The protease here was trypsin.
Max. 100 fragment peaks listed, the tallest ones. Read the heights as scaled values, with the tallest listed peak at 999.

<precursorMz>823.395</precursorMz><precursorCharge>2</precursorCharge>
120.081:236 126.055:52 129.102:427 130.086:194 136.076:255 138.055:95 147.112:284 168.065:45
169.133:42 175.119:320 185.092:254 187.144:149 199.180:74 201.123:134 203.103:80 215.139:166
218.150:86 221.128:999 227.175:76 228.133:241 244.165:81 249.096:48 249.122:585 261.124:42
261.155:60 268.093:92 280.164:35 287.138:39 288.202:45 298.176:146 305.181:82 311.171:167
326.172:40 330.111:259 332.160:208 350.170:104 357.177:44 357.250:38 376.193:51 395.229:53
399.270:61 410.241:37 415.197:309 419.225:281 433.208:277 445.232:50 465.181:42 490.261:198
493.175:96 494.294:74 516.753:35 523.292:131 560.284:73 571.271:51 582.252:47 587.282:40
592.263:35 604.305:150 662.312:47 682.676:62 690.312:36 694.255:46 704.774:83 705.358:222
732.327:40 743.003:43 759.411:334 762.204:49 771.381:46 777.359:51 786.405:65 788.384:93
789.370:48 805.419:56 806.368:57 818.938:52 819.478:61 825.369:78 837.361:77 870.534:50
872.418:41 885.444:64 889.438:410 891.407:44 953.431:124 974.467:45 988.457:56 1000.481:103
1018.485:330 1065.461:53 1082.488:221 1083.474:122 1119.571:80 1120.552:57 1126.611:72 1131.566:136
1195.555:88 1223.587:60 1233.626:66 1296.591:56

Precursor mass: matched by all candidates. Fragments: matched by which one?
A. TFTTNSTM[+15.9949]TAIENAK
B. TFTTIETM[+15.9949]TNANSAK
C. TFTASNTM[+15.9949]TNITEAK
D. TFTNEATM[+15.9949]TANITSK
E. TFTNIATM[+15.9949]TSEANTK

Choice B, TFTTIETM[+15.9949]TNANSAK. b and y ion matches: 6 for A, 13 for B, 5 for C, 4 for D and 4 for E.

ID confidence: 90%
Fragment matches:
| m/z | ion |
|---|---|
| 221.13 | a_2 |
| 249.12 | b_2 |
| 129.10 | y_1-H2O |
| 889.44 | y_9-CH4SO |
| 147.11 | y_1 |
| 419.23 | y_4 |
| 433.21 | b_4-H2O |
| 120.08 | immonium F |
| 705.36 | y_7 |
| 1082.49 | y_10 |
| 332.16 | b_3-H2O |
| 490.26 | y_5 |
| 130.09 | y_1-NH3 |
| 604.31 | y_6 |
| 1131.57 | y_11-CH4SO |
| 201.12 | y_2-NH3 |
| 953.43 | y_9 |
| 350.17 | b_3 |
| 788.38 | y_8-CH4SO |
| 1195.56 | y_11 |
| 218.15 | y_2 |
| 305.18 | y_3 |
| 1296.59 | y_12 |
| 1065.46 | y_10-NH3 |
| 587.28 | y_6-NH3 |